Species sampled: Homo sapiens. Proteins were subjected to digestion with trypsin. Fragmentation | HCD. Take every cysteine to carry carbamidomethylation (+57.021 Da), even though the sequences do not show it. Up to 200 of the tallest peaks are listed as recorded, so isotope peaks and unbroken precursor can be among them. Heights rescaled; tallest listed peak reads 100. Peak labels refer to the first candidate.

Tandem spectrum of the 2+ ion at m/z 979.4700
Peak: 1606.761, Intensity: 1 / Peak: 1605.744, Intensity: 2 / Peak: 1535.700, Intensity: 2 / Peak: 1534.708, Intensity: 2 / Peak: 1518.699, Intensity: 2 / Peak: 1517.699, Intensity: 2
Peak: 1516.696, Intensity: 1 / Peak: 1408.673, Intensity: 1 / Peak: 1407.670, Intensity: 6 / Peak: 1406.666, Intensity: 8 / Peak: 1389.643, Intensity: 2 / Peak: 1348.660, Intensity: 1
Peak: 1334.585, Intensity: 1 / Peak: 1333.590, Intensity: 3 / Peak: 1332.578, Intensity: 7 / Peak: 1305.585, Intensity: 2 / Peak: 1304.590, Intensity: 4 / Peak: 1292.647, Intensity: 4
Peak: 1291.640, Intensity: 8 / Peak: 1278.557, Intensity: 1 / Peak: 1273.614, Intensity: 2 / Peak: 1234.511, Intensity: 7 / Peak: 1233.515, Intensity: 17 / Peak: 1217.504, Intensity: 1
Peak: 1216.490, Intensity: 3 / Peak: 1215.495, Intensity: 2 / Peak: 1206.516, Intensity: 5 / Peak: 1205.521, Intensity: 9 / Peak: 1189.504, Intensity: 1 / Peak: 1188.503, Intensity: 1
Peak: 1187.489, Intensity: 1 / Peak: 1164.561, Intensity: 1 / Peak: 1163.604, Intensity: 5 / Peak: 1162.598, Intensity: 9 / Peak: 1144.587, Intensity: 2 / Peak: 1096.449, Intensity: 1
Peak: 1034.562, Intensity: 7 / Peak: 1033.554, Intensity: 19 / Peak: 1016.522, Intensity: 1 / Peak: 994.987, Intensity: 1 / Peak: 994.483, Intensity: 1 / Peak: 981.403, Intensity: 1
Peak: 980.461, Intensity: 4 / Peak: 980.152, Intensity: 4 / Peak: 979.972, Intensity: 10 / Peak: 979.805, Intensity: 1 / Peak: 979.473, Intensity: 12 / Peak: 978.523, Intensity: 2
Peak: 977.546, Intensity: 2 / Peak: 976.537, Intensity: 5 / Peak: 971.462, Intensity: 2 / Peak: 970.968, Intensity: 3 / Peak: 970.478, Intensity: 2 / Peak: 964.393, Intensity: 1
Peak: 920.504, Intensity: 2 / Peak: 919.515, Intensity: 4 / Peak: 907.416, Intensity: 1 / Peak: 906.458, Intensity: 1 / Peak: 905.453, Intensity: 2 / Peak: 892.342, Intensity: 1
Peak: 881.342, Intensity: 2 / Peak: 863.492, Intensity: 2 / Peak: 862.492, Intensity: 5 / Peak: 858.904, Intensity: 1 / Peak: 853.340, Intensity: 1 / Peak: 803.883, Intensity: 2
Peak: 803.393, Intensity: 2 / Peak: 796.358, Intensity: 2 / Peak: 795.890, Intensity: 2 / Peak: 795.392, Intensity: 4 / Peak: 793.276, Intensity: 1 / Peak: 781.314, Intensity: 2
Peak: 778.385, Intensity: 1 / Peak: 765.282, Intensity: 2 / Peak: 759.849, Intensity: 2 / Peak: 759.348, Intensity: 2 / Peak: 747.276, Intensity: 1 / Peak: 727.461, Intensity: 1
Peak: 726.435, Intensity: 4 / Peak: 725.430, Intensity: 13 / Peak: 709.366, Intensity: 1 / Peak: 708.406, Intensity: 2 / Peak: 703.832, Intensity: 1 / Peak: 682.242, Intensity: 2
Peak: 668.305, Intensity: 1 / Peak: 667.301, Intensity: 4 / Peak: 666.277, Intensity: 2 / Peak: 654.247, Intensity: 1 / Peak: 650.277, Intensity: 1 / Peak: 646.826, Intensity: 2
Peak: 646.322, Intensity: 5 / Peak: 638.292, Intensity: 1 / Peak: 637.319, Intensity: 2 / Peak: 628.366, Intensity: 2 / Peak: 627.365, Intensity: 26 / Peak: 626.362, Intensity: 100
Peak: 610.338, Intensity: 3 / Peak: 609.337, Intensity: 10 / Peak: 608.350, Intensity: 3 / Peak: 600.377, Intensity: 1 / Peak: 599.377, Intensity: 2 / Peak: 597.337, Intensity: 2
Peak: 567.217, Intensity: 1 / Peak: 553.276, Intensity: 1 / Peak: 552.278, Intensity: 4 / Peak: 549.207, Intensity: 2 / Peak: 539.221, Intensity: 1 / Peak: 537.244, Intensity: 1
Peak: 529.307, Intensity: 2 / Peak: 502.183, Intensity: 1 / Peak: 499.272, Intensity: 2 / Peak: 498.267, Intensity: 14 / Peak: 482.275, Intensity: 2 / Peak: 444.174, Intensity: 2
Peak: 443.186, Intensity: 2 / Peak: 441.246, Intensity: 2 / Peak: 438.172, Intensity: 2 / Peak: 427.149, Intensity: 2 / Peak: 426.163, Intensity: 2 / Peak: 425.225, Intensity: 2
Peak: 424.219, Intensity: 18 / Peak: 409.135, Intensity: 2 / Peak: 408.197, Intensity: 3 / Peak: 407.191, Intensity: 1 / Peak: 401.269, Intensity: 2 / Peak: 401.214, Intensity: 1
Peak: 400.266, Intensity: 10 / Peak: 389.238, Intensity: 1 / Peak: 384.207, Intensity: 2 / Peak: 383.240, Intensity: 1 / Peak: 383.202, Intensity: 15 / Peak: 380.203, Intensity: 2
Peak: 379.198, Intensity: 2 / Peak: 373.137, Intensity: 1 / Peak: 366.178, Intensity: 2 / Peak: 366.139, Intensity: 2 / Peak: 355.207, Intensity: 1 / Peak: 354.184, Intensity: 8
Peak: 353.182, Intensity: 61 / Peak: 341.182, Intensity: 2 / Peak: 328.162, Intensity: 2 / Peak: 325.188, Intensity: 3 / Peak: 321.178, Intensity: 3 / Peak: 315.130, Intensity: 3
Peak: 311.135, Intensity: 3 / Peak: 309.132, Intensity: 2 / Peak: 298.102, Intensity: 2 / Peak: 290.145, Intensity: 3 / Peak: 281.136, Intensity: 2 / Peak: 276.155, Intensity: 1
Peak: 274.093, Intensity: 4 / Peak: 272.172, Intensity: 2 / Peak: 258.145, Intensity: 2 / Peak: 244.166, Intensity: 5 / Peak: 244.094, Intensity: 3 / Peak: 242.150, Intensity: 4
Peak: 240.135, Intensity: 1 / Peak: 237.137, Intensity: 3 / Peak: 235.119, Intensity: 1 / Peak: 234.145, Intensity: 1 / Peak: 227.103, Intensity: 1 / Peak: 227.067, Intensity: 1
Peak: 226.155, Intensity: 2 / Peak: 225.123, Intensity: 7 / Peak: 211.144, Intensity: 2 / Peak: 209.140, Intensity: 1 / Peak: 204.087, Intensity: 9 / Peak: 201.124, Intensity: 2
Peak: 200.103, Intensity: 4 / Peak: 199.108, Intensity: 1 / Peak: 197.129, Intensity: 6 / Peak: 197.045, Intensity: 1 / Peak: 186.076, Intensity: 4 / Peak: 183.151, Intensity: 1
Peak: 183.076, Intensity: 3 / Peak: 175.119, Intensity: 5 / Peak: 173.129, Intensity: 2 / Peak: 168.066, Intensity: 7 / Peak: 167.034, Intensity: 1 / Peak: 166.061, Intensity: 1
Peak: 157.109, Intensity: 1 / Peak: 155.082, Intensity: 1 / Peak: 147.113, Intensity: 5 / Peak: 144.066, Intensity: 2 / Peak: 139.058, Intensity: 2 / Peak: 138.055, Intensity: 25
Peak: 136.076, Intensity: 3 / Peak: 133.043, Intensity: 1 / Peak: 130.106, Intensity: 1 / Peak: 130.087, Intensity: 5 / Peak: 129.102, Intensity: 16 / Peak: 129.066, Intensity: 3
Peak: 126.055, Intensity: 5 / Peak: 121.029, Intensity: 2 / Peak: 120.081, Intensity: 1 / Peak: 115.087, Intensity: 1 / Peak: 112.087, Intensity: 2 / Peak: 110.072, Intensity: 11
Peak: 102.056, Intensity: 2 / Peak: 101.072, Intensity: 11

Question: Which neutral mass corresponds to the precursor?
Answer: From (m/z − 1.00728) × 2 we get 1956.925 Da.

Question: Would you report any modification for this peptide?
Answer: Yes. Modification entry: cyclisation to pyroglutamate on the N-terminus.

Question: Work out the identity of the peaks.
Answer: y1 +K = 147.113 | y2 +P = 244.166 | y3 +R = 400.266 | y4 +E = 529.307 | y5 +P = 626.362 | y6 +V = 725.430 | y7 +H = 862.492 | y8 +G = 919.515 | y9 +G = 976.537 | y10 +G = 1033.554 | y11 +E = 1162.598 | y12 +E = 1291.640 | y12 2+ = 646.322 | y13 +D = 1406.666 | y13 2+ = 703.832 | b2 +(pyro)-QL = 225.123 | b3 +Q = 353.182 | b4 +A = 424.219 | b5 +Q = 552.278 | b6 +D = 667.301 | b11 = 1096.449 | b12 +H = 1233.515 | b13 +V = 1332.578 | y1-H2O = 129.102 | y1-NH3 = 130.087 | y2-H2O = 226.155 | y3-NH3 = 383.240 | y5-H2O = 608.350 | y5-NH3 = 609.337 | y6-NH3 = 708.406 | y10-NH3 = 1016.522 | y11-H2O = 1144.587 | y12-H2O 2+ = 637.319 | y13-NH3 = 1389.643 | y14-NH3 = 1517.699 | y14-NH3 2+ = 759.348 | y16-NH3 2+ = 858.904 | b4-NH3 = 407.191 | b6-NH3 = 650.277 | b9-H2O = 964.393 | b12-H2O = 1215.495 | b12-NH3 = 1216.490 | a2 = 197.129 | a3 = 325.188 | a12 = 1205.521 | a13 = 1304.590 | p 2+ = 979.473 | internal PE-CO = 199.108 | internal QA = 200.103 | internal HV-CO = 209.140 | internal PE = 227.103 | internal HV = 237.137 | internal LQ = 242.150 | internal QD = 244.094 | internal GGGH = 309.132 | internal AQD = 315.130 | internal QAQ = 328.162 | internal QDE = 373.137 | internal PER = 383.202 | internal LQAQ = 441.246 | internal QAQD = 443.186 | internal AQDE = 444.174 | internal VPER = 482.275 | imm(Q) = 101.072 | imm(E) = 102.056 | imm(H) = 110.072 | imm(R-NH3) = 112.087 | y1-H2O iso1 = 130.106 | b3 iso1 = 354.184 | internal PER iso1 = 384.207 | y3 iso1 = 401.269 | b4 iso1 = 425.225 | y5-NH3 iso1 = 610.338 | y5 iso1 = 627.365 | y5 iso2 = 628.366 | y12 2+ iso1 = 646.826 | b6 iso1 = 668.305 | y6 iso1 = 726.435 | y14-NH3 2+ iso1 = 759.849 | y7 iso1 = 863.492 | y9 iso1 = 977.546 | p 2+ iso1 = 979.972 | y10 iso1 = 1034.562 | y11 iso1 = 1163.604 | a12 iso1 = 1206.516 | b12 iso1 = 1234.511 | y12 iso1 = 1292.647 | a13 iso1 = 1305.585 | b13 iso1 = 1333.590 | b13 iso2 = 1334.585 | y13 iso1 = 1407.670 | y13 iso2 = 1408.673 | y14-NH3 iso1 = 1518.699

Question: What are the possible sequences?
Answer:
* (pyro)-QLQAQDEEGGGHVPERPK - 99%

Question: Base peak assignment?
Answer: The peak at m/z 626.362 is y5: the last 5 residues (PERPK), charge 1+.

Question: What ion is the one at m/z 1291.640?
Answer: m/z 1291.640 is y12: the last 12 residues (EEGGGHVPERPK), charge 1+.

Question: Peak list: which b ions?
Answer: b2, b3, b4, b5, b6, b11, b12 and b13.